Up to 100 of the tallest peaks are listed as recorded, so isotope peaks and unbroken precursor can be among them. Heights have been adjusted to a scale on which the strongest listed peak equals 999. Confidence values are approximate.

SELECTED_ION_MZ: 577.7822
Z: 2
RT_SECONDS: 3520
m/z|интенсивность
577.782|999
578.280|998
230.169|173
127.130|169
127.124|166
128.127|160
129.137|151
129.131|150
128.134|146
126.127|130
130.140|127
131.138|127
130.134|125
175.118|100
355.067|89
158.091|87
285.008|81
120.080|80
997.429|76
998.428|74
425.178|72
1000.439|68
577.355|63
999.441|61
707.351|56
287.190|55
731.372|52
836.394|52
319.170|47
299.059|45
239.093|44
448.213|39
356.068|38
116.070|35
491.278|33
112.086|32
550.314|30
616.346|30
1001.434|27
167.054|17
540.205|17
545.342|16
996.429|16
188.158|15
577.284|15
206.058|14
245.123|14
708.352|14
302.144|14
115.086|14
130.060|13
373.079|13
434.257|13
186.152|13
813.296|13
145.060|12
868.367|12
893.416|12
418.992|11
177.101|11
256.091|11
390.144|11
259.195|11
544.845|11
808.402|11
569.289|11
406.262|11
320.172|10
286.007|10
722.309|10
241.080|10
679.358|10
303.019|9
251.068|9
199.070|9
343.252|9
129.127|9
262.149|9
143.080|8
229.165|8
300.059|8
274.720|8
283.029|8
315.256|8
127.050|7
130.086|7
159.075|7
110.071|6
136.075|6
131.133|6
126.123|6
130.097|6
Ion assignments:
m/z 175.118: y1 +R
m/z 262.149: y2 +S
m/z 319.170: y3 +G
m/z 448.213: y4 +E
m/z 868.367: y8
m/z 287.190: b1 +(tmt)-G
m/z 434.257: b2 +F
m/z 491.278: b3 +G
m/z 707.351: b5 +SE
m/z 836.394: b6 +E
m/z 893.416: b7 +G
m/z 158.091: y1-NH3
m/z 245.123: y2-NH3
m/z 302.144: y3-NH3
m/z 259.195: a1
m/z 406.262: a2
m/z 679.358: a5
m/z 808.402: a6
m/z 577.782: parent²⁺
m/z 112.086: immonium R-NH3
m/z 120.080: immonium F
m/z 230.169: intact tag
m/z 126.123: reporter
m/z 126.127: reporter
m/z 127.124: reporter
m/z 127.130: reporter
m/z 128.127: reporter
m/z 128.134: reporter
m/z 129.127: reporter
m/z 129.131: reporter
m/z 129.137: reporter
m/z 130.134: reporter
m/z 130.140: reporter
m/z 131.133: reporter
m/z 131.138: reporter
m/z 320.172: y3+i
m/z 578.280: parent²⁺+i
m/z 708.352: b5+i
Peptide: (tmt)-GFGSEEGSR (confident)
Elemental formula: C45[13C]4H76N13[15N]O18; Calculated mass: 1153.5567 Da; Intensity explained: 77%; Protein match: RNA-binding protein 8A (Rbm8a, Q9CWZ3); Residues: 39-47; Protein's organism: Mus musculus

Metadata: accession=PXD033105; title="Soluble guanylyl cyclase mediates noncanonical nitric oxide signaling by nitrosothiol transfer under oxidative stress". Species in the dataset: Mus musculus and Rattus norvegicus. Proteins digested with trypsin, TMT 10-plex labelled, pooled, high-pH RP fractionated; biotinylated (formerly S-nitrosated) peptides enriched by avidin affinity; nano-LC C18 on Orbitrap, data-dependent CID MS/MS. The protein sample was treated with trypsin for digestion. Mass spectrometer used: Q Exactive HF.